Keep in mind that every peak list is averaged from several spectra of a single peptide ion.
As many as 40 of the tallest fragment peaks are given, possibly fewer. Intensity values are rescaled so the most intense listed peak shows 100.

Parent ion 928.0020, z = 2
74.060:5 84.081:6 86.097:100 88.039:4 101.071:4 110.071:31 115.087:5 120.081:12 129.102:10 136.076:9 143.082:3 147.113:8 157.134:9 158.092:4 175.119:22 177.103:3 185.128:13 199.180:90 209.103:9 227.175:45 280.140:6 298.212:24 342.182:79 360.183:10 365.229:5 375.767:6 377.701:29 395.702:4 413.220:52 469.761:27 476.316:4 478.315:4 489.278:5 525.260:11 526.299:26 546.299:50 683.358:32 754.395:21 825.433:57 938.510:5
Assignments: 175.119: y1 +R, 489.278: y4 +NSL, 546.299: y5 +G, 683.358: y6 +H, 754.395: y7 +A, 825.433: y8 +A, 413.220: y8^2+, 938.510: y9 +I, 469.761: y9^2+, 526.299: y10^2+ +I, 158.092: y1-NH3, 115.087: internal AA-CO, 143.082: internal AA, 157.134: internal IA-CO, 185.128: internal IA, 199.180: internal II-CO, 209.103: internal AH, 227.175: internal II, 280.140: internal AAH, 298.212: internal IIA, 84.081: imm K-NH3, 86.097: imm L/I, 110.071: imm H
Best match: M[Oxidation]KSGERVIIAAHGNSLR (secure)
Modifications: oxidation on M1
Calculated monoisotopic mass: 1853.9894 Da
Matched intensity: 76%
Bonds covered: 8 of 16
From protein: 2,3-bisphosphoglycerate-dependent phosphoglycerate mutase (gpmA, P62707)
Residues: 173-189

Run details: The sample comes from Escherichia coli. These are HCD spectra.